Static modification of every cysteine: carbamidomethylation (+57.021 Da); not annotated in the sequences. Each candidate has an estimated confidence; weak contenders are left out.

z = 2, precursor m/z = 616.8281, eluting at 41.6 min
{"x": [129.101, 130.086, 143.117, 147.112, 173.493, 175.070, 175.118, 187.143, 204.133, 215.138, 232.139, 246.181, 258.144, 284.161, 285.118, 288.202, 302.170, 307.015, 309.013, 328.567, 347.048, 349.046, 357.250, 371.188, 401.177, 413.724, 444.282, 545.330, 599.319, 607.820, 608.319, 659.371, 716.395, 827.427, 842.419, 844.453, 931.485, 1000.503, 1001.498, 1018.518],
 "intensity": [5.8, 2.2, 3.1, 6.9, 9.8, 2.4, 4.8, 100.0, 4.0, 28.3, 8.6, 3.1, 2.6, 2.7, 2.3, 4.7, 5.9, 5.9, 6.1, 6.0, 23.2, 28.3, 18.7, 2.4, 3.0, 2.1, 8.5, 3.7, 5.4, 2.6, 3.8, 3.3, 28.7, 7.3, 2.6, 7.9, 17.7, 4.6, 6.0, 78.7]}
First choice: TLSSQGNTSPLK
Match confidence: 99%
Molecular formula: C51H89N15O20
Precursor error: +0.7 ppm
Share of listed intensity explained: 75%
Bonds covered: 9 of 11
From protein: Leupaxin (Lpxn, Q99N69)
Protein positions: 46-57
Protein's organism: Mus musculus
Peak assignments:
147.112 → y1
357.250 → y3
444.282 → y4
545.330 → y5
659.371 → y6
716.395 → y7
844.453 → y8
931.485 → y9
1018.518 → y10
215.138 → b2
302.170 → b3
129.101 → y1-H2O
130.086 → y1-NH3
827.427 → y8-NH3
413.724 → y8-H2O(2+)
1000.503 → y10-H2O
1001.498 → y10-NH3
284.161 → b3-H2O
371.188 → b4-H2O
187.143 → a2
607.820 → precursor-H2O(2+)
608.319 → precursor-NH3(2+)
175.070 → internal SS
401.177 → internal QGNT

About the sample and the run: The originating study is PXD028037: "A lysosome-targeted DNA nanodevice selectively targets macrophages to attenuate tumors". The origin of the sample is Mus musculus. The sample was digested using trypsin. Instrument = Orbitrap Fusion Lumos; fragmentation = HCD.